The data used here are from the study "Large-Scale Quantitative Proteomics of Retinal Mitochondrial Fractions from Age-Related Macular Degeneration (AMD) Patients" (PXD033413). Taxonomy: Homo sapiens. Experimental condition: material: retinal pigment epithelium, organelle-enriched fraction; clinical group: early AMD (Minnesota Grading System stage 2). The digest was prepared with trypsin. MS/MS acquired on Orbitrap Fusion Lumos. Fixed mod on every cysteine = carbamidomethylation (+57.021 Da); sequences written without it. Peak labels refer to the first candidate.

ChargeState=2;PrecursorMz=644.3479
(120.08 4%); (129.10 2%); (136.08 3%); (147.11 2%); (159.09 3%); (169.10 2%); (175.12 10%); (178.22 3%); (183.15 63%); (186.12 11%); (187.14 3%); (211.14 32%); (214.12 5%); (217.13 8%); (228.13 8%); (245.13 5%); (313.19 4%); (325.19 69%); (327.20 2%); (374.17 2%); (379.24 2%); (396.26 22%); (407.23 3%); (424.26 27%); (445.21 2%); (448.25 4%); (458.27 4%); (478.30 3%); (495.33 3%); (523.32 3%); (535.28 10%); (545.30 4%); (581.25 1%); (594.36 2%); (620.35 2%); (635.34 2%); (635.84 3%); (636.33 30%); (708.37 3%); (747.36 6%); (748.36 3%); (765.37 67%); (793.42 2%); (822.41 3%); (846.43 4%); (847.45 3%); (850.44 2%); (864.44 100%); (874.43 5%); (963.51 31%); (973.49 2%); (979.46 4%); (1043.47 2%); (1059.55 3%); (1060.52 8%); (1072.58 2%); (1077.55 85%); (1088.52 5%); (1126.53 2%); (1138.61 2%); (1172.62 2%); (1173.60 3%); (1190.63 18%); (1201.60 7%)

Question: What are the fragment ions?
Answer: 175.12 = y1, 448.25 = y4, 535.28 = y5, 636.33 = y6, 765.37 = y7, 864.44 = y8, 963.51 = y9, 1077.55 = y10, 1190.63 = y11, 211.14 = b2, 325.19 = b3, 424.26 = b4, 523.32 = b5, 747.36 = y7-H2O, 846.43 = y8-H2O, 1059.55 = y10-H2O, 1060.52 = y10-NH3, 1172.62 = y11-H2O, 1173.60 = y11-NH3, 407.23 = b4-NH3, 183.15 = a2, 396.26 = a4, 495.33 = a5, 635.34 = p-H2O^2, 635.84 = p-NH3^2, 186.12 = internal NV-CO, 214.12 = internal NV, 228.13 = internal LN, 313.19 = internal NVV, 327.20 = internal LNV

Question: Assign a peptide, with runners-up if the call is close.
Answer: PLNVVETSSSVR
Posterior probability: 99%

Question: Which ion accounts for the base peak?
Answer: At m/z 864.44: y8, corresponding to the last 8 residues (VETSSSVR), charge 1+.

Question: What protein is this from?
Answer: Kinectin (KTN1, Q86UP2), residues 101 to 112.